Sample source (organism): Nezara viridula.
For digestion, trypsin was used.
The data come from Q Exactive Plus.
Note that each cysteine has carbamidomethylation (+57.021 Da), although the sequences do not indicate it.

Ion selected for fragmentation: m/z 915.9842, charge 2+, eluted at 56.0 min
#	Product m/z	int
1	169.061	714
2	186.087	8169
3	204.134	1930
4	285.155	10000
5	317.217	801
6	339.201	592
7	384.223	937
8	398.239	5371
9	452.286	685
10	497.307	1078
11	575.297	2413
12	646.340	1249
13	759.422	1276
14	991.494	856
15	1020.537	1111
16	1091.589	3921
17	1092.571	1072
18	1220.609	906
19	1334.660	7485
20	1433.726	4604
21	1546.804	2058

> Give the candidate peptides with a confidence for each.
- ANVLVNEANFLAEEIGK, 99%

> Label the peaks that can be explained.
y2	204.134
y3	317.217
y5	575.297
y6	646.340
y7	759.422
y9	1020.537
y11	1220.609
y12	1334.660
y13	1433.726
y14	1546.804
b2	186.087
b3	285.155
b4	398.239
b5	497.307
b2-NH3	169.061

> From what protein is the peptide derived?
Kinesin-like protein KIF13A (NEZAVI_LOCUS15432, A0A9P0HU74), residues 674 to 690.

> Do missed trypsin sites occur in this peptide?
Zero.

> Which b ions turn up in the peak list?
b2, b3, b4 and b5.